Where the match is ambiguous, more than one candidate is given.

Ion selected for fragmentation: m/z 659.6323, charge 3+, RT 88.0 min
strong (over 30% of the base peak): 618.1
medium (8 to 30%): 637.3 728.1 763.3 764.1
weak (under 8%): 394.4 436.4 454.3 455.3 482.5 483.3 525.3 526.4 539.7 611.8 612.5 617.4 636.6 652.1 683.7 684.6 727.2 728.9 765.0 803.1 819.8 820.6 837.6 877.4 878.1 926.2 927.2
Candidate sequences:
* AGPDLASC(pam)LDVDEC(cam)RER: uncertain
Neutral mass: 1975.875 Da
Peak identities:
| m/z | ion |
|---|---|
| 454.3 | b5 |
| 539.7 | y8^2+ |

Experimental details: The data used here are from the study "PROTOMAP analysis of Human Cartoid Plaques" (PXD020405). The specimen is from Homo sapiens. Conditions of this sample: material: carotid atherosclerotic plaque tissue; clinical group: carotid atherosclerosis; method: SDS-PAGE in-gel tryptic digest, label-free LC-MS/MS; fraction: gel band 2. Digestion was done with trypsin. Precursors were fragmented using CID. Low-resolution MS/MS; allow 0.5 m/z on fragment masses.